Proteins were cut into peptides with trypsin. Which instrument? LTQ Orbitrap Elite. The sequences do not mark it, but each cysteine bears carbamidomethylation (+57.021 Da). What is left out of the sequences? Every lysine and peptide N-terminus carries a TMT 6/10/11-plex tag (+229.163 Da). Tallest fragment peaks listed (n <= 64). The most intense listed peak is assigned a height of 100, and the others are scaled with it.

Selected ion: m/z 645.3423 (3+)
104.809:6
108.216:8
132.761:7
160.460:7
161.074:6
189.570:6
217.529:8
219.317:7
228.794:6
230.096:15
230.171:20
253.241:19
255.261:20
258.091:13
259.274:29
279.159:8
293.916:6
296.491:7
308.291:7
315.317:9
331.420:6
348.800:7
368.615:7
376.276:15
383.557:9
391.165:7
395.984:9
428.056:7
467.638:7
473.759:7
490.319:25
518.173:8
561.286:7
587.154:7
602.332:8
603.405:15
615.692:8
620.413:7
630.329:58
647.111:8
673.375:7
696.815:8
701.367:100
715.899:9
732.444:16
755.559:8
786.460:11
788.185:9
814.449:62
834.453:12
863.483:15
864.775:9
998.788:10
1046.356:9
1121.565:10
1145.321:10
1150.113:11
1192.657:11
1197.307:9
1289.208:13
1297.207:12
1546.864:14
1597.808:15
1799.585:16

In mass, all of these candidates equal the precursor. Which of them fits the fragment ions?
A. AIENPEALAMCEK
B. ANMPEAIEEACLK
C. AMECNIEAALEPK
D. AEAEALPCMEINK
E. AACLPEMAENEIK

AEAEALPCMEINK, option D.

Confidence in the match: 0.99
Peak annotations:
230.171,intact tag
376.276,y1
490.319,y2
518.173,int PCME
602.332,a4
603.405,y3
630.329,b4
673.375,a5
701.367,b5
732.444,y4
786.460,a6
814.449,b6
863.483,y5